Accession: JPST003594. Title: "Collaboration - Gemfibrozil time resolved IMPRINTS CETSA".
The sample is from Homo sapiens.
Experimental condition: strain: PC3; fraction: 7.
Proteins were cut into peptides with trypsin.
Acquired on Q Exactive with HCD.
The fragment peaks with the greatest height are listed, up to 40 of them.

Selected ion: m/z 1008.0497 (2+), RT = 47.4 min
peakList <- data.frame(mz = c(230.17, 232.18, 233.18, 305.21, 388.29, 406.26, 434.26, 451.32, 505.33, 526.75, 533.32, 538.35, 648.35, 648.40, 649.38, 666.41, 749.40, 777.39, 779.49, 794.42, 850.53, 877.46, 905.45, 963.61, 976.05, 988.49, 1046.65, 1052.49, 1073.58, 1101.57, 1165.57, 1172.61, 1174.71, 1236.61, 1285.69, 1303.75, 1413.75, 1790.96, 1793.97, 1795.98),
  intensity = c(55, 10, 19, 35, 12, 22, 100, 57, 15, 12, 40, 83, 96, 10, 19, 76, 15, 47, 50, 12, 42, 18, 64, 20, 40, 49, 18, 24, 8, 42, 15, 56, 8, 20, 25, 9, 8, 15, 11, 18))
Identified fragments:
434.26  b1
648.35  b3
538.35  y2
666.41  y3
905.45  b5
451.32  y1
1172.61  b8-CH4SO
779.49  y4
988.49  b6-CH4SO
777.39  b4
850.53  y5
1101.57  b7-CH4SO
976.05  p-CH4SO^2+
533.32  b2
305.21  tag ion
1285.69  b9-CH4SO
1052.49  b6
406.26  a1
963.61  y6
1236.61  b8
649.38  y3-NH3
1046.65  y7-CH4SO
877.46  a5
1165.57  b7
749.40  a4
505.33  a2
648.40  y3-H2O
1303.75  y9-CH4SO
1413.75  b10-CH4SO
1174.71  y8-CH4SO
Suggested sequence: (+304.21)-EVDEQM(+15.99)LAIQSK(+304.21)
Assignment confidence: near certain
Lower-ranked matches: none in contention
Modifications: a TMTpro tag on the N-terminus, oxidation on M6 and a TMTpro tag on K12
Theoretical neutral mass: 2014.0902 Da
Mass error: -2.6 ppm
Matched intensity: 87%
Cleavages seen: 11 of 11
Order not fixed by the main ion series: none